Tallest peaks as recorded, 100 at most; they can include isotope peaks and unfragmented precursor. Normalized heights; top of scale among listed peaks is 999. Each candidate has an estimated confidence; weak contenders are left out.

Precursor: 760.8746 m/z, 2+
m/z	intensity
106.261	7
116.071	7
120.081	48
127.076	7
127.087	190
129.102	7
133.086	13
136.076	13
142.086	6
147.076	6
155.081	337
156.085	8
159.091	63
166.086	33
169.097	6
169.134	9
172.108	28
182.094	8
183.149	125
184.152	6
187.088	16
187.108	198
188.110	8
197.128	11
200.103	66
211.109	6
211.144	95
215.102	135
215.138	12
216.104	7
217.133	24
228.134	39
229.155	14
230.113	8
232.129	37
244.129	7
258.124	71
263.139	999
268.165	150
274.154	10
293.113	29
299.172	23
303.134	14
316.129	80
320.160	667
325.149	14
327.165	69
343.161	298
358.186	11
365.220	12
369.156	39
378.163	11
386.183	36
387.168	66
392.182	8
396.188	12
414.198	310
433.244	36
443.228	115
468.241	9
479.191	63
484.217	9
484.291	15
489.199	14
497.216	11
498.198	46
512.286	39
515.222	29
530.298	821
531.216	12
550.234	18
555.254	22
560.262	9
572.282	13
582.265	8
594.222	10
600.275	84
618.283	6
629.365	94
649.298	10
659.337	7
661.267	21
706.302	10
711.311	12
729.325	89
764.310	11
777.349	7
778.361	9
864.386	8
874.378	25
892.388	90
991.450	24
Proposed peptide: DVQAWEYVPLGPF
Assignment confidence: 99%
Modified residues: none
Formula: C74H101N15O20
Mass error: -0.1 ppm
Intensity explained: 89%
Bonds covered: 11 of 12
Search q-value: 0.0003
Specificity: one end was not made by the enzyme
Order not shown by the fragments: D1-V2
Ion assignments: 120.081: imm. F, 127.087: internal-GP-CO, 136.076: imm. Y, 155.081: internal-GP, 156.085: internal-GP isotope, 159.091: imm. W, 166.086: y1, 169.134: internal-VP-CO, 172.108: internal-QA-CO, 183.149: internal-PL-CO, 184.152: internal-PL-CO isotope, 187.108: a2, 188.110: a2 isotope, 197.128: internal-VP, 200.103: internal-QA, 211.144: internal-PL, 215.102: b2, 216.104: b2 isotope, 228.134: internal-VQ, 258.124: internal-AW, 263.139: y2, 268.165: internal-PLG, 293.113: internal-EY, 299.172: internal-VQA, 316.129: internal-WE, 320.160: y3, 325.149: b3-H2O, 343.161: b3, 365.220: internal-PLGP, 369.156: internal-AWE-H2O, 386.183: internal-QAW, 387.168: internal-AWE, 392.182: internal-EYV, 396.188: b4-H2O, 414.198: b4, 433.244: y4, 479.191: internal-WEY, 515.222: internal-QAWE, 530.298: y5, 572.282: a5, 582.265: b5-H2O, 600.275: b5, 629.365: y6, 711.311: b6-H2O, 729.325: b6, 864.386: a7, 874.378: b7-H2O, 892.388: b7, 991.450: b8

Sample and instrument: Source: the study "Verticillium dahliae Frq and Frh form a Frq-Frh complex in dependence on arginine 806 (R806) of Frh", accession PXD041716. The sample originates from Verticillium dahliae JR2. Sample details: strain: JR2; material: mycelium; medium: simulated xylem medium; time: 2 days; extract: GFP pull-down eluate. Protease for the digest: trypsin. The experiment used Q Exactive HF as its mass spectrometer. The software merged each recognised isotope cluster into one peak at charge 1.